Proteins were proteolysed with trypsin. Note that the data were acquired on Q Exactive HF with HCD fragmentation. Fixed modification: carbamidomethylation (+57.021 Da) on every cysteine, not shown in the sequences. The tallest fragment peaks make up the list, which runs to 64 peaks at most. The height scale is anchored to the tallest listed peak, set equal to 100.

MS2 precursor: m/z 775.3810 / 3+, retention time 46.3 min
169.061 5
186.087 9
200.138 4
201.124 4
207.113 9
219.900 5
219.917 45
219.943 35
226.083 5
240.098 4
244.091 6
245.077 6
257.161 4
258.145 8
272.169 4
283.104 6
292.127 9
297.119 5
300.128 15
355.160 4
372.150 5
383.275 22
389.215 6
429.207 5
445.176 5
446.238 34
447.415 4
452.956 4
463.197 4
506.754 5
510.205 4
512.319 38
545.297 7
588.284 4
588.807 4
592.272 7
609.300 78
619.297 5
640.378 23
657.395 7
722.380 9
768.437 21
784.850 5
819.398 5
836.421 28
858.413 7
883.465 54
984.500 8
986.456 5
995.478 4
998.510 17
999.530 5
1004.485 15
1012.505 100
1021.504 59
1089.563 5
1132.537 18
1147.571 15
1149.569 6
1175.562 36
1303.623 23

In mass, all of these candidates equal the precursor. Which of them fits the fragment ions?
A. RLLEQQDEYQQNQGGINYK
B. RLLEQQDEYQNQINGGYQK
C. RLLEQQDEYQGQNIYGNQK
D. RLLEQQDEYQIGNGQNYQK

C - RLLEQQDEYQGQNIYGNQK. The number of matched b and y ions is 12 for A, 12 for B, 18 for C and 12 for D.

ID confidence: confident
Matched peaks: 1012.505 (b8+), 609.300 (y5+), 1021.504 (y9+), 883.465 (b7+), 512.319 (b4+), 1175.562 (b9+), 446.238 (y4+), 836.421 (y7+), 640.378 (b5+), 1303.623 (b10+), 383.275 (b3+), 768.437 (b6+), 1132.537 (y10-NH3+), 300.128 (int. GQN), 1004.485 (y9-NH3+), 1147.571 (a9+), 186.087 (int. QG), 292.127 (int. YQ), 722.380 (y6+), 258.145 (y2-NH3+), 592.272 (y5-NH3+), 858.413 (b14++), 245.077 (int. DE), 389.215 (y3+), 1149.569 (y10+), 244.091 (int. QD), 506.754 (b8++), 429.207 (y4-NH3+), 372.150 (int. QQD), 819.398 (y7-NH3+), 995.478 (b8-NH3+), 588.284 (b9++), 257.161 (y2-H2O+)